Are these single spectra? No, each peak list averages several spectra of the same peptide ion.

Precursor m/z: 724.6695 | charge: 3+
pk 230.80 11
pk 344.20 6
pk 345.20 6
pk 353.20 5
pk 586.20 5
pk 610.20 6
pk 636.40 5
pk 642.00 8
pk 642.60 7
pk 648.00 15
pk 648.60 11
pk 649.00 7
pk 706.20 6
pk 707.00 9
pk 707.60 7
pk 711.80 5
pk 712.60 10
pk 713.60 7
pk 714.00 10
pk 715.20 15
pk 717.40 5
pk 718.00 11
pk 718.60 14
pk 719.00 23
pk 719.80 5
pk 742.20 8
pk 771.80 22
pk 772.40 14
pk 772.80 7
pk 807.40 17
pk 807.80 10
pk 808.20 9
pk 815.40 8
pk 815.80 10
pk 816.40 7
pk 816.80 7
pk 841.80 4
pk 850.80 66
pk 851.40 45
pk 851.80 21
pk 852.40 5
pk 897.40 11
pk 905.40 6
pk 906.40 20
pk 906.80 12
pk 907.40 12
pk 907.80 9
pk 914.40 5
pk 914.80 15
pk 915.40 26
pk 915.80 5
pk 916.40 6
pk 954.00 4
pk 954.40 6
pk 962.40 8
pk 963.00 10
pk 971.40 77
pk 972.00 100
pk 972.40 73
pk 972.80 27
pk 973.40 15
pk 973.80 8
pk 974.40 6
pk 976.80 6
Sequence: TELQSALEEADASVEHEEGK (90%)
Modifications: none
Formula: C89H142N24O39
Monoisotopic mass: 2170.9866 Da
Order not fixed by the main ion series: T1-E2, L7-A12, S13-K20
Fragment assignments: {"y18++": 971.40, "y16++": 850.80, "y17++": 915.40, "p-H2O+++": 719.00, "y14++": 771.80, "y15++": 807.40, "y8-NH3": 897.40, "b14-H2O++": 714.00, "b3": 344.20, "y8": 914.40}

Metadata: This one is from Danio rerio. Tandem mass spectra were obtained by CID. Low-resolution MS/MS; allow 0.5 m/z on fragment masses.